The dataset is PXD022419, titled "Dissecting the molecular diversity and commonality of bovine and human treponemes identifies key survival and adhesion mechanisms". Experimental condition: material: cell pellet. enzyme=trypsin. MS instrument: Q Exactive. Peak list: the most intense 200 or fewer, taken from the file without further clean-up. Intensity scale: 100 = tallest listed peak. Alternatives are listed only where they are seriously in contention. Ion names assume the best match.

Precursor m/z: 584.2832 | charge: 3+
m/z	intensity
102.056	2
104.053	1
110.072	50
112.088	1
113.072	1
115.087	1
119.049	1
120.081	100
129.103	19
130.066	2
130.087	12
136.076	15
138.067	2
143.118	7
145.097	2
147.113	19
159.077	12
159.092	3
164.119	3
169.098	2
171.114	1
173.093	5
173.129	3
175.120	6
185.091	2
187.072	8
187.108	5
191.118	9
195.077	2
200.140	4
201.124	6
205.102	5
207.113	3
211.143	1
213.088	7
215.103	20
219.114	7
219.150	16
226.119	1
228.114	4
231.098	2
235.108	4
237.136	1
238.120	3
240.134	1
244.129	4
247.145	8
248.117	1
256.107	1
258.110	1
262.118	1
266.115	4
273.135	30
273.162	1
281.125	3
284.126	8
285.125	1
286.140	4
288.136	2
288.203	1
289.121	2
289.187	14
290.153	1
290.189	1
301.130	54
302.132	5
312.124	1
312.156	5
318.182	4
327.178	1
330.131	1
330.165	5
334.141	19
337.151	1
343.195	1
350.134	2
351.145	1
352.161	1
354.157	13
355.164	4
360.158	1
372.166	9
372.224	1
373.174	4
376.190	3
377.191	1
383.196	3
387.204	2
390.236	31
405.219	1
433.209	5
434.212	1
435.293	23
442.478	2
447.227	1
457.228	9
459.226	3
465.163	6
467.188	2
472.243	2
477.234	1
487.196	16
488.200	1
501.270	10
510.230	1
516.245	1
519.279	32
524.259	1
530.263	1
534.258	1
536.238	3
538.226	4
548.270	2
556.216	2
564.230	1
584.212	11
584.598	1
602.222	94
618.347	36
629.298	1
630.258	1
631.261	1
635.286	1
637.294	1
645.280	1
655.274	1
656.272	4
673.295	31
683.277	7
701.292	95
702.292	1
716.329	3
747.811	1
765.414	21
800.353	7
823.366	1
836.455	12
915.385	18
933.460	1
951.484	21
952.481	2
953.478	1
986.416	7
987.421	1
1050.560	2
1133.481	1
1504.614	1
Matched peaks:
102.056 → imm. E
110.072 → imm. H
120.081 → imm. F
129.103 → y1-H2O
130.087 → y1-NH3
136.076 → imm. Y
145.097 → y3++
147.113 → y1
159.077 → int(AD-CO)
173.093 → int(TA)
187.072 → int(AD)
187.108 → y4-NH3++
191.118 → int(AF-CO)
200.140 → y2-H2O
201.124 → y2-NH3
207.113 → int(YA-CO)
213.088 → int(ET-H2O)
215.103 → int(DV)
219.114 → int(AF)
219.150 → int(FV-CO)
226.119 → int(TAA-H2O)
231.098 → int(ET)
235.108 → int(YA)
244.129 → int(TAA)
247.145 → int(FV)
273.135 → a2
286.140 → int(VDA)
289.187 → y3
290.189 → y3 M+1
301.130 → b2
302.132 → b2 M+1
312.156 → int(VET-H2O)
318.182 → int(AFV)
330.131 → int(DDV)
330.165 → int(VET)
334.141 → int(DAF)
350.134 → int(YAD)
351.145 → b6++
354.157 → b3-H2O
355.164 → b3-H2O M+1
372.166 → b3
372.224 → y4-H2O
373.174 → int(ETAA)
376.190 → int(FVE)
377.191 → int(FVE) M+1
390.236 → y4
433.209 → int(VDAF)
434.212 → int(VDAF) M+1
447.227 → int(AFVE)
465.163 → int(YADD)
477.234 → int(FVET)
487.196 → b4
488.200 → b4 M+1
501.270 → y5-H2O
519.279 → y5
602.222 → b5
618.347 → y6
673.295 → a6
683.277 → b6-H2O
701.292 → b6
702.292 → b6 M+1
765.414 → y7
800.353 → b7
836.455 → y8
915.385 → b8
933.460 → y9-H2O
951.484 → y9
952.481 → y9 M+1
953.478 → y9 M+2
986.416 → b9
987.421 → b9 M+1
1050.560 → y10
1133.481 → b10
Ranking:
1. HYADDVVDAFVETAAK: secure, 99%
Formula: C78H115N19O27 | Calculated mass: 1749.8210 Da | Precursor error: +3.9 ppm | Cleavages seen: 13 of 15 | Protein match: Oxaloacetate decarboxylase alpha chain (oadA, A0A0B7GW12) | Measured neutral mass: 1749.828 Da | Residues whose order the peaks leave open: H1-Y2